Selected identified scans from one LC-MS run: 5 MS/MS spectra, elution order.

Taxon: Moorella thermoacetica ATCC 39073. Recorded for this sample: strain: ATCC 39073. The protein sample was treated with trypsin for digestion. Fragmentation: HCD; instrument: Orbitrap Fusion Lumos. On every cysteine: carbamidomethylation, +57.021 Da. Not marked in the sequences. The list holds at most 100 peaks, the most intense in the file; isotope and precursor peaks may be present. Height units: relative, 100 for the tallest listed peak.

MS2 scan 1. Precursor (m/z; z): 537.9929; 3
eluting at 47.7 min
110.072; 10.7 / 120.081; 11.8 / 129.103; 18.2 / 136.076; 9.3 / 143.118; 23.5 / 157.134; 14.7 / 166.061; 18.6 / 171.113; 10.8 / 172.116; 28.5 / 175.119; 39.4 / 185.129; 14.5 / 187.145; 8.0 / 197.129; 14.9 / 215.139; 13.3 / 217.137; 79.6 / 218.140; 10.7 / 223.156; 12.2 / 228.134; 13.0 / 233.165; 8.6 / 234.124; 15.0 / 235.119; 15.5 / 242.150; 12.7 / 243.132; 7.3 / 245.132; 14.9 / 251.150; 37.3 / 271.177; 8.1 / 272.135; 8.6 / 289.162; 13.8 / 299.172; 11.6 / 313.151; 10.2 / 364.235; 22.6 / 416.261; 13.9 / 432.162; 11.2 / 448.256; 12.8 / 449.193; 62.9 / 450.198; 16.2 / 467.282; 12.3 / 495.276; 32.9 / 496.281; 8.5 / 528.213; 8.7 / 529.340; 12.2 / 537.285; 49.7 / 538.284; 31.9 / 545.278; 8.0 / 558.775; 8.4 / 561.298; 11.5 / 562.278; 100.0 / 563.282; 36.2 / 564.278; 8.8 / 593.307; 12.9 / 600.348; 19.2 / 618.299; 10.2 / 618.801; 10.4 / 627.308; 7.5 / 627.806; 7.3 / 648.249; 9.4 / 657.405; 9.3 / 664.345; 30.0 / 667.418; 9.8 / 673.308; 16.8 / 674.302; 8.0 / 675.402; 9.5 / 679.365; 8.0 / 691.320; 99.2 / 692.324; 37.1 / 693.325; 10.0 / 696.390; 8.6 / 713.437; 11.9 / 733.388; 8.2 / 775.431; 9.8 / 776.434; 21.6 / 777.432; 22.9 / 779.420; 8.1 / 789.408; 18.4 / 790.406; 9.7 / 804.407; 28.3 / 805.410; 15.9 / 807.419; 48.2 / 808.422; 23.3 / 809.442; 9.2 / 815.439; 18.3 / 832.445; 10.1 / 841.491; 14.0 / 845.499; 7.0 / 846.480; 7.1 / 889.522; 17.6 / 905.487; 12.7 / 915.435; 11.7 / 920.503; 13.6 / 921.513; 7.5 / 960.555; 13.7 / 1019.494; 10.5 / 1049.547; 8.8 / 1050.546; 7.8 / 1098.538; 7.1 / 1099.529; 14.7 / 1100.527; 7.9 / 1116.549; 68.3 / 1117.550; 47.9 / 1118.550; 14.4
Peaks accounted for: 175.119 = y1; 416.261 = y3; 529.340 = y4; 657.405 = y5; 845.499 = y7; 600.348 = y11(2+); 171.113 = b2; 667.418 = b7; 143.118 = a2
Proposed sequence: LGLKPASVSTQIIQR selected as M+1
Posterior probability: 85%

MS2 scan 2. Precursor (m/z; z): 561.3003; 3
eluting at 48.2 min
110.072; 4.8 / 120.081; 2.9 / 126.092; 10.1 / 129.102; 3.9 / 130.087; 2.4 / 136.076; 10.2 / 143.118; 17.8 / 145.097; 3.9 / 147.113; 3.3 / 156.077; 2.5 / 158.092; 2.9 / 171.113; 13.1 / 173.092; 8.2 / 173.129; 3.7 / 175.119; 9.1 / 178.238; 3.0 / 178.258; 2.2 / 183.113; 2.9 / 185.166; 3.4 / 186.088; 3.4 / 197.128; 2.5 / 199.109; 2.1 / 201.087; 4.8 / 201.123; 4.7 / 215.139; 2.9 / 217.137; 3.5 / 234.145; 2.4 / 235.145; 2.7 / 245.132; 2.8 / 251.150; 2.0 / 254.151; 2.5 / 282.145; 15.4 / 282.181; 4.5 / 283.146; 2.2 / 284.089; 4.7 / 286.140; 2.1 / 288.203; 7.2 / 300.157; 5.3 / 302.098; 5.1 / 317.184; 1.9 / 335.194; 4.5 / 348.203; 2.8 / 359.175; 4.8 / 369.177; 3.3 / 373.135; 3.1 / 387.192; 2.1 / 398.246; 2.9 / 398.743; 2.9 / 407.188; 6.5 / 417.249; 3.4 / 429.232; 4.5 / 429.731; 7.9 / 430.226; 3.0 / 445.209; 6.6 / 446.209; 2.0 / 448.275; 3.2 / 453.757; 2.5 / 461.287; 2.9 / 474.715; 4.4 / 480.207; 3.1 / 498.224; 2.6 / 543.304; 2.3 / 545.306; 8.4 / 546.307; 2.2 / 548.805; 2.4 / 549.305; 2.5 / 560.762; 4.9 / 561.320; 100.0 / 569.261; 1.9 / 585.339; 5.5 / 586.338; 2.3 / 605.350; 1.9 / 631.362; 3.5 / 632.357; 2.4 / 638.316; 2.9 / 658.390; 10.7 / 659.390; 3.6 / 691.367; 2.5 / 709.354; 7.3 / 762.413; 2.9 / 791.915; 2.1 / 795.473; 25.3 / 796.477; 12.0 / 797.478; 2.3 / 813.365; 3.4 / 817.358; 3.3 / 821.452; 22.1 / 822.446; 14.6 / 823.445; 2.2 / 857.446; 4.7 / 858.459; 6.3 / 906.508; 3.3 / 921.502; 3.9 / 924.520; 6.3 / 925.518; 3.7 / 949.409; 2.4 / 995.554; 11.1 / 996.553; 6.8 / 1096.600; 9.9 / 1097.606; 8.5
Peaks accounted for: 147.113 = y1; 234.145 = y2; 335.194 = y3; 448.275 = y4; 585.339 = y5; 795.473 = y7; 398.246 = y7(2+); 924.520 = y8; 995.554 = y9; 1096.600 = y10; 548.805 = y10(2+); 605.350 = y11(2+); 691.367 = y13(2+); 171.113 = b2; 300.157 = b3; 129.102 = y1-18; 130.087 = y1-17; 317.184 = y3-18; 906.508 = y8-18; 453.757 = y8-18(2+); 282.145 = b3-18; 143.118 = a2; 284.089 = internal-EGD-18; 286.140 = internal-GDL; 302.098 = internal-EGD; 348.203 = internal-PLH; 373.135 = internal-AEGD; 461.287 = internal-PLHI; 110.072 = imm(H); 283.146 = b3-18 13C; 549.305 = y10(2+) 13C; 586.338 = y5 13C; 796.477 = y7 13C; 797.478 = y7 13C2; 925.518 = y8 13C; 996.553 = y9 13C; 1097.606 = y10 13C
Proposed sequence: VAEGDLTAEPLHITSK selected as M+1
Posterior probability: 99%

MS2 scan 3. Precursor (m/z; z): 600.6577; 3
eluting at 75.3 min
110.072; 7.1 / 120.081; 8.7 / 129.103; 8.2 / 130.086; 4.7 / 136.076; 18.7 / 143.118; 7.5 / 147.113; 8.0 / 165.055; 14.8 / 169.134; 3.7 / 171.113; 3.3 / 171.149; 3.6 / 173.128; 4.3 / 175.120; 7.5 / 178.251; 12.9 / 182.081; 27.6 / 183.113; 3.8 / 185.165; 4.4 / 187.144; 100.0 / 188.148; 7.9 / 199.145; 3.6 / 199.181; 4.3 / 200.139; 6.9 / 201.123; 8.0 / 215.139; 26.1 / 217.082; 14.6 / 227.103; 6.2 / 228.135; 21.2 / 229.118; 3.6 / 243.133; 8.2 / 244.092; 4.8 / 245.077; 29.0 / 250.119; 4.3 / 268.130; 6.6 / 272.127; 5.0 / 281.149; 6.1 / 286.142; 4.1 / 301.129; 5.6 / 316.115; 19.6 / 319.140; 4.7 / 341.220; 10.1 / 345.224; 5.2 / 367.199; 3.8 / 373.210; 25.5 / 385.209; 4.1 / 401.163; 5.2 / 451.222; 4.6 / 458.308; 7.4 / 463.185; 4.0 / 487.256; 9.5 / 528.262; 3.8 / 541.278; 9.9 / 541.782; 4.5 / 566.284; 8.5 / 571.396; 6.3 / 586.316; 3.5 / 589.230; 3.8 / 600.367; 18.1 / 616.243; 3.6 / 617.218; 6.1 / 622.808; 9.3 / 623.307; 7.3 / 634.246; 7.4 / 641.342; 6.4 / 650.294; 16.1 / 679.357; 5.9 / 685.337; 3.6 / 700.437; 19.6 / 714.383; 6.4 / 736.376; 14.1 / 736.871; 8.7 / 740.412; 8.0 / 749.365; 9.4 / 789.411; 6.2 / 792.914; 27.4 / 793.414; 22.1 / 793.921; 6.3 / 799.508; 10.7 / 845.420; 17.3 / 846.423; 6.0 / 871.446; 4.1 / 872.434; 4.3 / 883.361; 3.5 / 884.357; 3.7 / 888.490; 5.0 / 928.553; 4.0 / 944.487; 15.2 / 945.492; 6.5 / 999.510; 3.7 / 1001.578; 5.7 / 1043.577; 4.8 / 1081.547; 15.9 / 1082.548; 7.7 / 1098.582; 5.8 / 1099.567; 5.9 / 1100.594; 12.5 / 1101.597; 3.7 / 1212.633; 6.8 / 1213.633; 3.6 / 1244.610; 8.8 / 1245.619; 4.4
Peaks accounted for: 147.113 = y1; 373.210 = y3; 487.256 = y4; 586.316 = y5; 714.383 = y6; 845.420 = y7; 944.487 = y8; 1081.547 = y9; 541.278 = y9(2+); 1244.610 = y10; 622.808 = y10(2+); 679.357 = y11(2+); 736.376 = y12(2+); 792.914 = y13(2+); 215.139 = b2; 129.103 = y1-18; 130.086 = y1-17; 187.144 = a2; 341.220 = internal-LLN; 110.072 = imm(H); 136.076 = imm(Y); 188.148 = a2 13C; 541.782 = y9(2+) 13C; 623.307 = y10(2+) 13C; 736.871 = y12(2+) 13C; 793.414 = y13(2+) 13C; 793.921 = y13(2+) 13C2; 846.423 = y7 13C; 945.492 = y8 13C; 1082.548 = y9 13C; 1245.619 = y10 13C
Proposed sequence: TLLNIYHVMQVNPEK selected as M+1
Posterior probability: 99%

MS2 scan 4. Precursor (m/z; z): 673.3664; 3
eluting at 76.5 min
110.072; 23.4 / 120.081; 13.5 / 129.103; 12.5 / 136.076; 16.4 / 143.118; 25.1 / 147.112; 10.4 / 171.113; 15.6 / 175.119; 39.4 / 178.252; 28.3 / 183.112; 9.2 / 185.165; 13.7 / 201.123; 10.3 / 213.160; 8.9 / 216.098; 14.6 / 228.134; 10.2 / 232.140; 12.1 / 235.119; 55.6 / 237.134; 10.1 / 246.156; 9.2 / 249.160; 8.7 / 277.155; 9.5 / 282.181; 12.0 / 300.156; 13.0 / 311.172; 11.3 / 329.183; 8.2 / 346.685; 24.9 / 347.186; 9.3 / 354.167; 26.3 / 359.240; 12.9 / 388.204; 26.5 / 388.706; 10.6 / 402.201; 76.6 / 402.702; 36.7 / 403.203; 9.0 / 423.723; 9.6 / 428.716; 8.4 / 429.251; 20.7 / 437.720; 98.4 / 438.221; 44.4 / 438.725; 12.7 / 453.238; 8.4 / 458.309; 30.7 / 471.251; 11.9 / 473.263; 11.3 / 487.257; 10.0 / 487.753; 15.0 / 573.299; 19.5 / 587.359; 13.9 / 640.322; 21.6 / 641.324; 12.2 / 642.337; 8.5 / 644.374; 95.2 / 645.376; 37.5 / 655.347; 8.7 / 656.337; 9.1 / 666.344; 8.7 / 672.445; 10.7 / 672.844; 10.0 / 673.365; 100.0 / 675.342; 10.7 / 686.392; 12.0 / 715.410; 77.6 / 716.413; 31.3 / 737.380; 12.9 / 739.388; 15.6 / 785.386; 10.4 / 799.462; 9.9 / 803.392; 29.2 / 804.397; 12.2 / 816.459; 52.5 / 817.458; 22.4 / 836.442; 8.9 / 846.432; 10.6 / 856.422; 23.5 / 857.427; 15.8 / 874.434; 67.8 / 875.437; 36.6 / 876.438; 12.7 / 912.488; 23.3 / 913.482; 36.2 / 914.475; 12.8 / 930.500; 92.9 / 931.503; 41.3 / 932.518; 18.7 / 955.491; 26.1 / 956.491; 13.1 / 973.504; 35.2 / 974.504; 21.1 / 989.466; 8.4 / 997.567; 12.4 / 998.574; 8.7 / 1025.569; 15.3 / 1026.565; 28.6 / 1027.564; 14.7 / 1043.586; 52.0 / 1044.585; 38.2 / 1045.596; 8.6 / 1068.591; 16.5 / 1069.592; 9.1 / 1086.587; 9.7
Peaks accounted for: 175.119 = y1; 246.156 = y2; 359.240 = y3; 458.309 = y4; 644.374 = y6; 715.410 = y7; 816.459 = y8; 930.500 = y9; 1043.586 = y10; 235.119 = b2; 471.251 = b4; 675.342 = b6; 803.392 = b7; 402.201 = b7(2+); 874.434 = b8; 437.720 = b8(2+); 973.504 = b9; 487.257 = b9(2+); 1086.587 = b10; 912.488 = y9-18; 913.482 = y9-17; 1025.569 = y10-18; 1026.565 = y10-17; 354.167 = b3-18; 453.238 = b4-18; 785.386 = b7-18; 856.422 = b8-18; 428.716 = b8-18(2+); 955.491 = b9-18; 642.337 = b12-18(2+); 846.432 = a8; 143.118 = internal-AV-28; 171.113 = internal-AV; 185.165 = internal-VL-28; 213.160 = internal-VL; 216.098 = internal-NT; 228.134 = internal-LN; 237.134 = internal-HV; 311.172 = internal-LNT-18; 329.183 = internal-LNT; 110.072 = imm(H); 120.081 = imm(F); 402.702 = b7(2+) 13C; 403.203 = b7(2+) 13C2; 438.221 = b8(2+) 13C; 438.725 = b8(2+) 13C2; 645.376 = y6 13C; 716.413 = y7 13C; 804.397 = b7 13C; 817.458 = y8 13C; 857.427 = b8-18 13C; 875.437 = b8 13C; 876.438 = b8 13C2; 931.503 = y9 13C; 956.491 = b9-18 13C; 974.504 = b9 13C; 1027.564 = y10-17 13C; 1044.585 = y10 13C; 1045.596 = y10 13C2
Proposed sequence: HPHVFGQAVLNTAGEVLAR selected as M+2
Posterior probability: 99%

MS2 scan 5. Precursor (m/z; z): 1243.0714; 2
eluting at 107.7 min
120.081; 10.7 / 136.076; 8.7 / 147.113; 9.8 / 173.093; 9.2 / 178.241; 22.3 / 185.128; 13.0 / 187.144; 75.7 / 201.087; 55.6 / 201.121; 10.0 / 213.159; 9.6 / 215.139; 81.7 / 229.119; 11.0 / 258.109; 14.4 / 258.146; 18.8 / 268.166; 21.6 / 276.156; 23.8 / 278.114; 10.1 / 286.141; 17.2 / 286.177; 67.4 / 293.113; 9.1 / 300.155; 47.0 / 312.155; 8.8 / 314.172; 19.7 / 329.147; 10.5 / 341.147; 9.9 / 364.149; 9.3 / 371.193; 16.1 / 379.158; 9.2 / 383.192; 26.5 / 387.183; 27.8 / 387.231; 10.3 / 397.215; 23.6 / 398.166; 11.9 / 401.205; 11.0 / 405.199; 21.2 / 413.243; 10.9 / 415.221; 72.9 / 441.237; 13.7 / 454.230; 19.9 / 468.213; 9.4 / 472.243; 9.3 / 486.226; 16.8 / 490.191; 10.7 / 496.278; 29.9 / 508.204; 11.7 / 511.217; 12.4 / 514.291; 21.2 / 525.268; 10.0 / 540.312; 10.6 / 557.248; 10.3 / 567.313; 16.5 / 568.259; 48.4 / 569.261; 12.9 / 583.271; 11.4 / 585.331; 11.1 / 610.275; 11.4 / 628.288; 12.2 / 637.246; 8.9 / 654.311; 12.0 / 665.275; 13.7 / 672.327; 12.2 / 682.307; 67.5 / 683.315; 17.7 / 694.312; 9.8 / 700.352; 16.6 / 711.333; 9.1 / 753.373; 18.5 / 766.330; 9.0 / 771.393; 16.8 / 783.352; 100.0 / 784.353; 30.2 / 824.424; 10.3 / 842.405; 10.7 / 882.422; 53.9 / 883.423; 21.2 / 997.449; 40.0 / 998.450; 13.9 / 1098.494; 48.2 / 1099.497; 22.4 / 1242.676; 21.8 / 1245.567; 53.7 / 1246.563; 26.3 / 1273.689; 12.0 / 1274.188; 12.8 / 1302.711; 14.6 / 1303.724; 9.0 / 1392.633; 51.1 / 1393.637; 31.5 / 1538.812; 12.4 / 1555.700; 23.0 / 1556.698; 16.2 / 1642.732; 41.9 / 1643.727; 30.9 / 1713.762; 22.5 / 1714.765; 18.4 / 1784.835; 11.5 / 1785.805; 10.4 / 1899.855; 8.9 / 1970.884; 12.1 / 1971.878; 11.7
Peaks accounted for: 147.113 = y1; 276.156 = y2; 405.199 = y3; 568.259 = y4; 682.307 = y5; 783.352 = y6; 882.422 = y7; 997.449 = y8; 1098.494 = y9; 1245.567 = y10; 1392.633 = y11; 1555.700 = y12; 1642.732 = y13; 1713.762 = y14; 1899.855 = y16; 1970.884 = y17; 215.139 = b2; 286.177 = b3; 415.221 = b4; 514.291 = b5; 585.331 = b6; 700.352 = b7; 771.393 = b8; 258.146 = y2-18; 387.183 = y3-18; 665.275 = y5-17; 766.330 = y6-17; 268.166 = b3-18; 397.215 = b4-18; 496.278 = b5-18; 567.313 = b6-18; 753.373 = b8-18; 824.424 = b9-18; 187.144 = a2; 173.093 = internal-AE-28; 185.128 = internal-LA; 201.087 = internal-AE; 229.119 = internal-EV; 258.109 = internal-ADA; 278.114 = internal-NY; 286.141 = internal-VAD; 293.113 = internal-YE; 300.155 = internal-AEV; 314.172 = internal-LAE; 329.147 = internal-ADAA; 364.149 = internal-FTD; 371.193 = internal-AEVA; 413.243 = internal-LAEV; 508.204 = internal-TNYE; 511.217 = internal-FFTD; 120.081 = imm(F); 136.076 = imm(Y); 569.261 = y4 13C; 683.315 = y5 13C; 784.353 = y6 13C; 883.423 = y7 13C; 998.450 = y8 13C; 1099.497 = y9 13C; 1246.563 = y10 13C; 1393.637 = y11 13C; 1556.698 = y12 13C; 1643.727 = y13 13C; 1714.765 = y14 13C; 1971.878 = y17 13C
Proposed sequence: TLAEVADAASYFFTDVTNYEEK selected as M+1
Posterior probability: 90%